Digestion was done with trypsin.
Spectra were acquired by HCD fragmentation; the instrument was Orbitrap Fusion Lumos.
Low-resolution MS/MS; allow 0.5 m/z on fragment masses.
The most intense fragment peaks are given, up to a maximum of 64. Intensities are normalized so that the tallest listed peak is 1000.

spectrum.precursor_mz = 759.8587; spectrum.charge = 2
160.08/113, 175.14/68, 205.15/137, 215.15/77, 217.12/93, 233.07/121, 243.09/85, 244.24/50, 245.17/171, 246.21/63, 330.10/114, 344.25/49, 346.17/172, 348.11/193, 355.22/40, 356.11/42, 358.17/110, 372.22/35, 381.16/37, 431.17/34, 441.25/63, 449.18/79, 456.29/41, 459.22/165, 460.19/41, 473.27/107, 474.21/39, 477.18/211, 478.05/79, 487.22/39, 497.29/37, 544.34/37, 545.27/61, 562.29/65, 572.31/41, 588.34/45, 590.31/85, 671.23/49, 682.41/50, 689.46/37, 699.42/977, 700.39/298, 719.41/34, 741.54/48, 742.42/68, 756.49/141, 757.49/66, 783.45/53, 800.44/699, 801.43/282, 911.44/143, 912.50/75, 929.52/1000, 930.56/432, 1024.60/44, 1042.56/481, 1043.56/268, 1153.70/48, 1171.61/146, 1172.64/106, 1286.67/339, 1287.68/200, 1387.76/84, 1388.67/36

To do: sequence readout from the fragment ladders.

The precursor appears at m/z 759.8587 with charge 2+; its neutral mass is 1517.703 Da.

y ladder, read from the C-terminal end, beginning with water plus a proton (19.018):
y1 175.14: +156.12 = R
y2 246.21: +71.07 = A
y4 473.27: +227.06 = possibly A + R, or K/Q + V, or L/I + N
y6 699.42: +226.15 = possibly E + P, or L/I + L/I
y7 800.44: +101.02 = T
y8 929.52: +129.08 = E
y9 1042.56: +113.04 = L/I
y10 1171.61: +129.05 = E
y11 1286.67: +115.06 = D
y12 1387.76: +101.09 = T
Beyond the last y ion, up to the whole peptide (MH+): 130.95 = M

The b series is read from the N-terminus and starts from a proton (1.007):
b2 233.07: +232.06 = possibly M + T
b3 348.11: +115.04 = D
b4 477.18: +129.07 = E
b5 590.31: +113.13 = L/I
b6 719.41: +129.10 = E

The steps fix MTDELET[226.15 Da][227.06 Da]AR, where a mass stands for residues that they leave open. Any L could be I.

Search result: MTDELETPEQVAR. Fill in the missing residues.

PE weighs 226.095, for the gap of 226.15.
QV weighs 227.127, for the gap of 227.06.
The whole peptide comes to 1517.703 Da, against 1517.703 measured.

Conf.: very high, 99%
Peak identities: 175.14 (y1), 246.21 (y2), 473.27 (y4), 699.42 (y6), 800.44 (y7), 929.52 (y8), 1042.56 (y9), 1171.61 (y10), 1286.67 (y11), 1387.76 (y12), 233.07 (b2), 348.11 (b3), 477.18 (b4), 590.31 (b5), 719.41 (b6), 682.41 (y6-NH3), 783.45 (y7-NH3), 911.44 (y8-H2O), 1024.60 (y9-H2O), 1153.70 (y10-H2O), 215.15 (b2-H2O), 330.10 (b3-H2O), 459.22 (b4-H2O), 572.31 (b5-H2O), 205.15 (a2), 449.18 (a4), 562.29 (a5), 474.21 (y4 isotope), 478.05 (b4 isotope), 700.39 (y6 isotope), 801.43 (y7 isotope), 930.56 (y8 isotope), 1043.56 (y9 isotope), 1172.64 (y10 isotope), 1287.68 (y11 isotope), 1388.67 (y12 isotope)